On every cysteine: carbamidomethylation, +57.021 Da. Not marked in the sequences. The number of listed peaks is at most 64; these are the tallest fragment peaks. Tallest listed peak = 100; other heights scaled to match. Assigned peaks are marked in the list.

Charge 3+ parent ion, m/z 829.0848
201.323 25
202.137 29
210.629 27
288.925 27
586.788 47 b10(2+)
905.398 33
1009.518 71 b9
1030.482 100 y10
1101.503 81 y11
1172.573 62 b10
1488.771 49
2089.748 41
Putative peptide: FGFEKGPFVYLVAGDNPEVNASK
Assignment confidence: 60%

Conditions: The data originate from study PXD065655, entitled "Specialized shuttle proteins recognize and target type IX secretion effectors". Source species: Flavobacterium johnsoniae. The sample: strain: CJ1827 (streptomycin-resistant derivative of ATCC 17061); material: cell lysate; medium: Casitone Yeast Extract (CYE); extract: anti-GFP co-immunoprecipitation after DSSO cross-linking. The protein sample was treated with trypsin for digestion. Spectra were acquired on Q Exactive Plus. Fragment m/z values are singly charged equivalents where a charge could be assigned, and as recorded otherwise.